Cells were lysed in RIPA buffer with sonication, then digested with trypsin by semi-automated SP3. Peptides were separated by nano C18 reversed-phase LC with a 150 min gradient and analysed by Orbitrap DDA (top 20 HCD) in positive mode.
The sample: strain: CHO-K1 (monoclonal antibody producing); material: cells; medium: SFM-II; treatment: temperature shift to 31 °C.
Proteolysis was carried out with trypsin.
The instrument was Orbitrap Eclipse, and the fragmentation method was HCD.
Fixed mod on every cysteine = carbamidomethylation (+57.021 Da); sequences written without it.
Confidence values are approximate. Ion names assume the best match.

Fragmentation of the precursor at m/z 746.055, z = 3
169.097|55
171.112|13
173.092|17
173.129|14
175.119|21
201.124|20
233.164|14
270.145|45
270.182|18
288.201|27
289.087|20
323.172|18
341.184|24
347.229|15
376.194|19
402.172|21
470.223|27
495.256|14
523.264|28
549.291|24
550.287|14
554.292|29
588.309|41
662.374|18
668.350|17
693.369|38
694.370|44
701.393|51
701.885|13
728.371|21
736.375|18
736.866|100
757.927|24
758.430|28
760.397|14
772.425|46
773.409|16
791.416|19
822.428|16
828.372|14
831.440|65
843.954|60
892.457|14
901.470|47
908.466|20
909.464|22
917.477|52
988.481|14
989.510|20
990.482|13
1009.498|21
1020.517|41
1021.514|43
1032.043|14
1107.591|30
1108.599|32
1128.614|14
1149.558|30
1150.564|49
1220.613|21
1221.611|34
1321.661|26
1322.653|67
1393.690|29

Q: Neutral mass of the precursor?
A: 2235.143 Da; that is (m/z − 1.00728) times 3.

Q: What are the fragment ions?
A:
ion	m/z
y1	175.119
y2	288.201
y5	588.309
b13²⁺	668.350
y6	701.393
y13²⁺	736.375
y7	772.425
y8	901.470
b18-H2O²⁺	908.466
y17-H2O²⁺	909.464
b18²⁺	917.477
b10	1009.498
y10	1128.614

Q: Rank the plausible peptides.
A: NGTKPPLGEDVNLEAIANDLR
Chance of being right: 99%

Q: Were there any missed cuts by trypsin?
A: No, none.